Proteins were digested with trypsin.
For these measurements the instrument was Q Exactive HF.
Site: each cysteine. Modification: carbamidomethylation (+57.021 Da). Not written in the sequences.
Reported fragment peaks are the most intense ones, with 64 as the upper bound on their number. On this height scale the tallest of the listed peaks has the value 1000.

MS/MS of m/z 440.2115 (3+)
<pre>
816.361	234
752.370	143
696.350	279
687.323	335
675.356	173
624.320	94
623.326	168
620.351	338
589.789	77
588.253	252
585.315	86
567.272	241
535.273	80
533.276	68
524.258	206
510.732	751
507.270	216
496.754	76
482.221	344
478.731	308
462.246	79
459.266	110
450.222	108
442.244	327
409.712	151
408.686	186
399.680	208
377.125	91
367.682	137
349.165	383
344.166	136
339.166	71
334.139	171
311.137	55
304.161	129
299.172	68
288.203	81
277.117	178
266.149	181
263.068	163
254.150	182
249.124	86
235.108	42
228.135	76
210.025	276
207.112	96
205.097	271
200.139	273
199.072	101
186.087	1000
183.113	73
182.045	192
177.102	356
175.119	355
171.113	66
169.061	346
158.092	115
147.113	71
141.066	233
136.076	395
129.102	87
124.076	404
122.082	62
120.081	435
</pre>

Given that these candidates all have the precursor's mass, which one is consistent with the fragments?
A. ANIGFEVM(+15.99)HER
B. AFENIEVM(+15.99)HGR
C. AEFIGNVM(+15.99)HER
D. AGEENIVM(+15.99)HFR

Chosen: A (ANIGFEVM(+15.99)HER). Totals of matched b and y ions: 12 for A, 1 for B, 5 for C and 1 for D.

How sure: 0.99
Labelled peaks:
immonium F: 120.081
a2: 158.092
b2-NH3: 169.061
y1: 175.119
b2: 186.087
b3: 299.172
y2: 304.161
GFE internal: 334.139
b4-NH3: 339.166
y5^2: 344.166
y6-H2O^2: 399.680
y6^2: 408.686
y7-CH4SO^2: 450.222
y8-CH4SO^2: 478.731
y7^2: 482.221
y8^2: 510.732
y4-CH4SO: 524.258
y9-CH4SO^2: 535.273
y9^2: 567.272
y4: 588.253
y5-CH4SO: 623.326
y5: 687.323
y6-CH4SO: 752.370
y6: 816.361